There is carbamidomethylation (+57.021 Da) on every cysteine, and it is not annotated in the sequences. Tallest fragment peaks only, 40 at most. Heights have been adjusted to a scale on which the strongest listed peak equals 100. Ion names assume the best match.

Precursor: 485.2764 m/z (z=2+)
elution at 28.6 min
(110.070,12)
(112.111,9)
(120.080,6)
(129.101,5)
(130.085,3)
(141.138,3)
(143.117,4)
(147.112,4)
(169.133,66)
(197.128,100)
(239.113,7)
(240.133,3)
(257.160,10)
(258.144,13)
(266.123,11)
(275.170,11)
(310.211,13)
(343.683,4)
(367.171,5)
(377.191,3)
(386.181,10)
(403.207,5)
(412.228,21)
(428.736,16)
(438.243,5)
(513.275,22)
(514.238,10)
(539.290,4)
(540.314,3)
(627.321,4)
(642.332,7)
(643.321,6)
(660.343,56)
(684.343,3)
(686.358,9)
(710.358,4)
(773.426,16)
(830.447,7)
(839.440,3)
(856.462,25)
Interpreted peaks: imm H at 110.070, a1 at 112.111, imm F at 120.080, y1-H2O at 129.101, y1-NH3 at 130.085, y1 at 147.112, a2 at 169.133, b2 at 197.128, internal TH at 239.113, y2-H2O at 257.160, y2-NH3 at 258.144, internal HQ at 266.123, y2 at 275.170, b3 at 310.211, internal THQ at 367.171, internal FTH at 386.181, y3 at 412.228, y4 at 513.275, internal FTHQ at 514.238, b5-H2O at 540.314, y5-H2O at 642.332, y5-NH3 at 643.321, y5 at 660.343, y6 at 773.426, y7 at 830.447
Call: [Delta:H(2)C(2)]-IGIFTHQK
Estimated confidence: 45%
Neutral mass: 968.538 Da

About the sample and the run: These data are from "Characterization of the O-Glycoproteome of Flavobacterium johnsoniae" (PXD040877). The sample under study is from Flavobacterium johnsoniae UW101. Sample details: strain: UW101; material: soluble fraction; extract: SDS-PAGE gel bands, trypsin digest. Digest: trypsin. Spectra were acquired on Orbitrap Fusion Lumos.